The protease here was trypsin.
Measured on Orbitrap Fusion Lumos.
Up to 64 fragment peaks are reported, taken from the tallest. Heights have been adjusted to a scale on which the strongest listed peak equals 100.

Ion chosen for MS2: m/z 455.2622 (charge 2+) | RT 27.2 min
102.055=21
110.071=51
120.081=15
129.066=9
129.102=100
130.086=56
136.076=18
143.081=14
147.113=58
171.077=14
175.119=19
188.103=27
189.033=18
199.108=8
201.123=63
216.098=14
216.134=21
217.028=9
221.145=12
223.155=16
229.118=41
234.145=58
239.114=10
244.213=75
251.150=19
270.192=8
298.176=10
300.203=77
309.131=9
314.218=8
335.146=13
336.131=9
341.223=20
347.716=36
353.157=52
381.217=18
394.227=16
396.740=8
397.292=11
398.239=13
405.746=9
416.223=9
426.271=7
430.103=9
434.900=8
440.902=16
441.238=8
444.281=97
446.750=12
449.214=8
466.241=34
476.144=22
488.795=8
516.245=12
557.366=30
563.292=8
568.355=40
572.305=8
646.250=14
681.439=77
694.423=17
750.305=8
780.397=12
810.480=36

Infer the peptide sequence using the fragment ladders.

Precursor at m/z 455.2622 and 2+, hence neutral mass 908.510 Da.

y series (read from the C-terminus; start 19.018, water plus a proton):
y1 147.113: +128.095 = K
y2 234.145: +87.032 = S
y4 444.281: +210.136 = possibly L/I + P
y5 557.366: +113.085 = L/I
y6 694.423: +137.057 = H
From the last y ion to the intact peptide (MH+): 215.09 = possibly N + T, or Q + S

Here is the b series, read from the N-terminus and starting from a proton (1.007):
b2 216.098: +215.091 = possibly N + T, or Q + S
b3 353.157: +137.059 = H
b4 466.241: +113.084 = L/I
b5 563.292: +97.051 = P
Remaining mass between the last b ion and MH+ - H2O: 328.21 = an unread stretch

From b 563.292, y 234.145 and the neutral mass: 113.09 = L/I

Combined: {215.091}HLPLSK. These steps give only the mass of each gap. Mass does not tell L from I, so L stands for either.

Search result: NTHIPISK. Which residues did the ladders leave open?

NT weighs 215.091, for the gap of 215.091.
The peptide's calculated mass is 908.508 Da.

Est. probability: 0.99
Fragment assignments: [(110.071, "immonium H"), (129.102, "y1-H2O"), (130.086, "y1-NH3"), (147.113, "y1"), (188.103, "a2"), (216.098, "b2"), (216.134, "y2-H2O"), (234.145, "y2"), (298.176, "int PIS"), (335.146, "b3-H2O"), (336.131, "b3-NH3"), (347.716, "y6++"), (353.157, "b3"), (398.239, "y7++"), (426.271, "y4-H2O"), (444.281, "y4"), (446.750, "precursor-NH3++"), (449.214, "b4-NH3"), (466.241, "b4"), (557.366, "y5"), (563.292, "b5"), (694.423, "y6")]